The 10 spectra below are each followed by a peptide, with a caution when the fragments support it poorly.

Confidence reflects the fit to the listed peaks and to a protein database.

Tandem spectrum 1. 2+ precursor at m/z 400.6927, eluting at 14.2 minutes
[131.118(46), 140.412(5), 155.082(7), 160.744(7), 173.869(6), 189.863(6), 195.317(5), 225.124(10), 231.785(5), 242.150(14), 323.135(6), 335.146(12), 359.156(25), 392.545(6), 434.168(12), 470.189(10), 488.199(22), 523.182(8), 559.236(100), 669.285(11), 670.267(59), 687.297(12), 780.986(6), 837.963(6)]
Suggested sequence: LQAEN[Ammonia-loss]DK
Confidence: 0.75
Other contenders: none found
Peak assignments: 225.12 (b2-NH3) | 242.15 (b2) | 335.15 (y6-H2O++) | 359.16 (y3) | 470.19 (y4-H2O) | 488.20 (y4) | 559.24 (y5) | 669.29 (y6-H2O) | 670.27 (y6-NH3) | 687.30 (y6)

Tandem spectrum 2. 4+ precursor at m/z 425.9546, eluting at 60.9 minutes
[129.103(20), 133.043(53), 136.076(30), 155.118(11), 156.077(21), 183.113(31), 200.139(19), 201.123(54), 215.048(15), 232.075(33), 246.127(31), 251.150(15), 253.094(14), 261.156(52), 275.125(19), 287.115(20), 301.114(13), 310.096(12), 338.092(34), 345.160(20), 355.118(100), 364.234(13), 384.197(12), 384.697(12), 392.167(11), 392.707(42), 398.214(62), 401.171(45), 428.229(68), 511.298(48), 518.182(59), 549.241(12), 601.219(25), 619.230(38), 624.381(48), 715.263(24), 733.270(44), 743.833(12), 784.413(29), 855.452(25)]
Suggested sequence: [Carbamidomethyl]-C[Carbamidomethyl]HYTNIAC[Carbamidomethyl]LLHNK
Confidence: 0.55
Other contenders: C[Carbamidomethyl]H[Carbamidomethyl]YTNIAC[Carbamidomethyl]LLHNK [0.20]
Too few site-determining ions to place the modification firmly.
Peak assignments (best match): 129.10 (y1-H2O) | 133.04 (imm(C(cam))) | 136.08 (imm(Y)) | 232.08 (int. AC[Carbamidomethyl]) | 251.15 (int. LH) | 261.16 (y2) | 301.11 (b4-H2O++) | 345.16 (int. IAC[Carbamidomethyl]) | 355.12 (b2) | 364.23 (int. LLH) | 384.20 (y6-NH3++) | 392.71 (y6++) | 398.21 (y3) | 428.23 (y7++) | 511.30 (y4) | 518.18 (b3) | 601.22 (b4-H2O) | 619.23 (b4) | 624.38 (y5) | 715.26 (b5-H2O) | 733.27 (b5) | 784.41 (y6) | 855.45 (y7)

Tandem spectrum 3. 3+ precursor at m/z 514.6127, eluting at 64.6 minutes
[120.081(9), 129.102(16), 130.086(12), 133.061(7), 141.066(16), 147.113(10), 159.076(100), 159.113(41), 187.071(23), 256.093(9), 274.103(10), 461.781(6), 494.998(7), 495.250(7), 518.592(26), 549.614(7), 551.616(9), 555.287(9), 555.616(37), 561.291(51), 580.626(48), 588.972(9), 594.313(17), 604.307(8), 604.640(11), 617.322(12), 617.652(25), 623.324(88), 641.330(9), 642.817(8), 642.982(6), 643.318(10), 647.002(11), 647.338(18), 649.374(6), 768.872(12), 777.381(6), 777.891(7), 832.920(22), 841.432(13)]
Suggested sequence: DQDIFHLQRQLK picked at isotope +1
Confidence: 0.55
Other contenders: none found
Peak assignments: 120.08 (imm(F)) | 129.10 (y1-H2O) | 130.09 (y1-NH3) | 147.11 (y1) | 461.78 (y7++) | 641.33 (b10++) | 649.37 (y10++)

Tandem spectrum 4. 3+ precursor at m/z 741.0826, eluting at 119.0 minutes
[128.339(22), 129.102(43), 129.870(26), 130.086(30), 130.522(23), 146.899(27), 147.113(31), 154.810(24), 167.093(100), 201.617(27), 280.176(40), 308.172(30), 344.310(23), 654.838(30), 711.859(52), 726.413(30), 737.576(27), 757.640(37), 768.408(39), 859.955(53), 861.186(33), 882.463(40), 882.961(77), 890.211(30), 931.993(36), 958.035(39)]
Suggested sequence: H[Carbamidomethyl]ILLRELC[Carbamidomethyl]DTNILDVLVK
Confidence: 0.20
Other contenders: [Carbamidomethyl]-HILLRELC[Carbamidomethyl]DTNILDVLVK [0.15]
Too few site-determining ions to place the modification firmly.
Peak assignments (best match): 129.10 (y1-H2O) | 130.09 (y1-NH3) | 147.11 (y1) | 167.09 (a1) | 280.18 (a2) | 308.17 (b2) | 654.84 (b10++) | 711.86 (b11++) | 768.41 (b12++) | 882.46 (b14++) | 882.96 (b14++ isotope) | 931.99 (b15++)

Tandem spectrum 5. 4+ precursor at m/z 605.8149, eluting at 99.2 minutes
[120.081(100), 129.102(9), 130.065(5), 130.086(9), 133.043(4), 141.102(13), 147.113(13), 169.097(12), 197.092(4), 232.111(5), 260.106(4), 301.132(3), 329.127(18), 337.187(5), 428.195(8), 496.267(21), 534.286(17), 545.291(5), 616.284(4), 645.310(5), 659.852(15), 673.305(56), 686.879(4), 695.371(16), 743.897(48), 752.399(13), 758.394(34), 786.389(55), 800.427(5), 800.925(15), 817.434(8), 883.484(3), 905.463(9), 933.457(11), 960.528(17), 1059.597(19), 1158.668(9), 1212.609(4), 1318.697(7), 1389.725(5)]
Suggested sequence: DRSAWGIFPAC[Carbamidomethyl]VVSLRPC[Carbamidomethyl]TVK picked at isotope +1
Confidence: 0.99
Other contenders: none found
Intensity explained: 87%; Bonds covered: 10 of 20; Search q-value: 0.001
Peak assignments: 120.08 (imm(F)) | 129.10 (y1-H2O) | 130.09 (y1-NH3) | 133.04 (imm(C(cam))) | 141.10 (int. PA-CO) | 147.11 (y1) | 169.10 (int. PA) | 232.11 (int. C[Carbamidomethyl]V-CO) | 260.11 (int. C[Carbamidomethyl]V) | 329.13 (int. PAC[Carbamidomethyl]) | 428.20 (int. PAC[Carbamidomethyl]V) | 496.27 (y13+++) | 545.29 (y14+++) | 616.28 (b5) | 645.31 (a6) | 659.85 (y11++) | 673.31 (b6) | 695.37 (y12++) | 743.90 (y13++) | 758.39 (a7) | 786.39 (b7) | 817.43 (y14++) | 905.46 (a8) | 933.46 (b8) | 960.53 (y8) | 1059.60 (y9) | 1158.67 (y10) | 1318.70 (y11) | 1389.73 (y12)

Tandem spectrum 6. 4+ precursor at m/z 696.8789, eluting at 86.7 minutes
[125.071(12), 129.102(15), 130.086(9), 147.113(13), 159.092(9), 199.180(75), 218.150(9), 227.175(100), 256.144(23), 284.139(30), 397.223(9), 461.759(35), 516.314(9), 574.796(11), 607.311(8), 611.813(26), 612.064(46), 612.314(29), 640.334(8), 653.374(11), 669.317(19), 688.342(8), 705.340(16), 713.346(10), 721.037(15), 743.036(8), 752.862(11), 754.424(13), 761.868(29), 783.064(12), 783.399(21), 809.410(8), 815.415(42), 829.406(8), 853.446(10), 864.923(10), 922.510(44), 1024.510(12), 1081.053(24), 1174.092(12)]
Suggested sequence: LLLPWLETRVHEGSTEPATHNALAK picked at isotope +1
Confidence: 0.99
Other contenders: none found
Intensity explained: 81%; Bonds covered: 13 of 24; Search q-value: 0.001
Peak assignments: 129.10 (y1-H2O) | 130.09 (y1-NH3) | 147.11 (y1) | 159.09 (imm(W)) | 199.18 (a2) | 218.15 (y2) | 227.18 (b2) | 256.14 (int. PW-CO) | 284.14 (int. PW) | 397.22 (int. LPW) | 461.76 (y9++) | 516.31 (y5) | 611.81 (y22++++) | 612.06 (y22++++ isotope) | 612.31 (y22++++ 2nd isotope) | 640.33 (y18+++) | 653.37 (y6) | 713.35 (y14++) | 721.04 (y20+++) | 754.42 (y7) | 783.06 (y21+++) | 783.40 (y21+++ isotope) | 815.42 (y22+++) | 922.51 (y9) | 1024.51 (y19++) | 1081.05 (y20++) | 1174.09 (y21++)

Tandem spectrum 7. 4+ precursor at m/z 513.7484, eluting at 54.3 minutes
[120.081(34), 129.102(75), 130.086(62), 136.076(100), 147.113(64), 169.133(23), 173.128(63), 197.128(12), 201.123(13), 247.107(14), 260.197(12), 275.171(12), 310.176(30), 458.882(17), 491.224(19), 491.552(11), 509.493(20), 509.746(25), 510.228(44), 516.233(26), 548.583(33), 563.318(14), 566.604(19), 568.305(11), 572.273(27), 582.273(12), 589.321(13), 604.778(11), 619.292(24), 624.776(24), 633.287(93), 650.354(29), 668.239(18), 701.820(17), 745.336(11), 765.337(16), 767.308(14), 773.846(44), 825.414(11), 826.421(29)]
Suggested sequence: [Carbamyl]-DRDTC[Carbamidomethyl]RTLFGHSGPVYK
Confidence: 0.40
Other contenders: none found
Peak assignments: 120.08 (imm(F)) | 129.10 (y1-H2O) | 130.09 (y1-NH3) | 136.08 (imm(Y)) | 147.11 (y1) | 169.13 (int. PV-CO) | 197.13 (int. PV) | 310.18 (y2) | 509.49 (precursor-NH3++++) | 509.75 (precursor-NH3++++ isotope) | 516.23 (b13+++) | 548.58 (b14+++) | 563.32 (y5) | 604.78 (b9++) | 624.78 (b10-NH3++) | 633.29 (b10++) | 650.35 (y6) | 701.82 (b11++) | 745.34 (b12++) | 765.34 (b13-NH3++) | 773.85 (b13++) | 826.42 (y8-H2O)

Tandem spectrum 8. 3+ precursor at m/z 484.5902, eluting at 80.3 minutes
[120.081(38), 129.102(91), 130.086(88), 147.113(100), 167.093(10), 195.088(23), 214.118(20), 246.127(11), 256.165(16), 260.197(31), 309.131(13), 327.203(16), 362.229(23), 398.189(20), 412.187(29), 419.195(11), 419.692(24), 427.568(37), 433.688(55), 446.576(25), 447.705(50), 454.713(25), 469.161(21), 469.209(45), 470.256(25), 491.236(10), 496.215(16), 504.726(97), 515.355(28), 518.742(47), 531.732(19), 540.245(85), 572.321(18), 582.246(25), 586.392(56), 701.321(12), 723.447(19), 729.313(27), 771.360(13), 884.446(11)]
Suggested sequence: [Carbamyl]-AGHC[Carbamidomethyl]LFHAAALLK
Confidence: 0.85
Other contenders: none found
Intensity explained: 77%; Bonds covered: 12 of 12; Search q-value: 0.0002
Peak assignments: 120.08 (imm(F)) | 129.10 (y1-H2O) | 130.09 (y1-NH3) | 147.11 (y1) | 167.09 (int. GH-CO) | 195.09 (int. GH) | 214.12 (int. AAA) | 256.17 (int. AAL) | 260.20 (y2) | 309.13 (b3) | 327.20 (int. AAAL) | 362.23 (y7++) | 427.57 (y11+++) | 433.69 (b7++) | 446.58 (y12+++) | 469.16 (b4) | 469.21 (b8++) | 504.73 (b9++) | 515.36 (y5) | 540.25 (b10++) | 572.32 (y10++) | 582.25 (b5) | 586.39 (y6) | 701.32 (a6) | 723.45 (y7) | 729.31 (b6)

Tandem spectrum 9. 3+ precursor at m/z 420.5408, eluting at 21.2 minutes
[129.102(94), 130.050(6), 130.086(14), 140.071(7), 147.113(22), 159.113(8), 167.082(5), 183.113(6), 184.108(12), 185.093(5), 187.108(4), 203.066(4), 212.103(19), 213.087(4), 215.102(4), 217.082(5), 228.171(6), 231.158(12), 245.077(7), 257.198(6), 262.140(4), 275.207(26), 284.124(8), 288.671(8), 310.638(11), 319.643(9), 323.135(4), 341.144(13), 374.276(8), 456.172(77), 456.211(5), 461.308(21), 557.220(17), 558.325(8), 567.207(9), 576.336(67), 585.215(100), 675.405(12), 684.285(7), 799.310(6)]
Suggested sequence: QTEDE[Dehydrated]VDSVKK
Confidence: 0.40
Other contenders: QTED[Dehydrated]EVDSVKK [0.25]; QTE[Dehydrated]DEVDSVKK [0.15]; QT[Dehydrated]EDEVDSVKK [0.10]
Too few site-determining ions to place the modification firmly.
Peak assignments (best match): 129.10 (y1-H2O) | 130.09 (y1-NH3) | 147.11 (y1) | 159.11 (int. SV-CO) | 187.11 (int. SV) | 203.07 (int. DS) | 212.10 (b2-H2O) | 213.09 (b2-NH3) | 215.10 (int. VD) | 217.08 (int. ED-CO) | 228.17 (int. VK) | 231.16 (y4++) | 245.08 (int. ED) | 257.20 (y2-H2O) | 275.21 (y2) | 288.67 (y5++) | 341.14 (b3-H2O) | 374.28 (y3) | 456.17 (b4-H2O) | 461.31 (y4) | 557.22 (a5) | 558.33 (y5-H2O) | 567.21 (b5-H2O) | 576.34 (y5) | 585.22 (b5) | 675.41 (y6) | 684.29 (b6) | 799.31 (b7)

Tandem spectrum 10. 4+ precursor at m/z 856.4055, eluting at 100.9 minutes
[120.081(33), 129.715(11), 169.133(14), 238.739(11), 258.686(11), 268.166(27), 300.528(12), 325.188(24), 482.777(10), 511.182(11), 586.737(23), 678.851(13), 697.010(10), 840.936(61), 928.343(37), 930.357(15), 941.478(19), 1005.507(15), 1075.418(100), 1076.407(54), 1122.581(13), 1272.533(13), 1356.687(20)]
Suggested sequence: C[Carbamidomethyl]C[Carbamidomethyl]N[Ammonia-loss]HPYLFPVAAEEAPLNPHGNYDTQALIK
Confidence: 0.35
Other contenders: none found
Peak assignments: 120.08 (imm(F)) | 268.17 (int. PVA) | 325.19 (int. PLN) | 586.74 (b9++) | 678.85 (y12++) | 840.94 (y15++) | 928.34 (b7) | 1005.51 (y18++) | 1075.42 (b8) | 1122.58 (y10) | 1356.69 (y12)

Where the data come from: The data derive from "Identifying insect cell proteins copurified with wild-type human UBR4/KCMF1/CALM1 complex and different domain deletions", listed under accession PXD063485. The sample is from Trichoplusia ni. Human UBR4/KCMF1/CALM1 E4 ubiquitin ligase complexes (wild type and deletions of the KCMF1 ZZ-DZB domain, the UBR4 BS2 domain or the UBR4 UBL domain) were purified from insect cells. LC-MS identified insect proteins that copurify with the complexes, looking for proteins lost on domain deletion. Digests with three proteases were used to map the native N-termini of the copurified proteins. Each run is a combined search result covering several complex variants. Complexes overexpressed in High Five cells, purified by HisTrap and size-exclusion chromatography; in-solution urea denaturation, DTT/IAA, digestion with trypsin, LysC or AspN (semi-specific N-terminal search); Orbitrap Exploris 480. Proteolysis: trypsin. The spectra come from Orbitrap Exploris 480, and fragmentation was by HCD.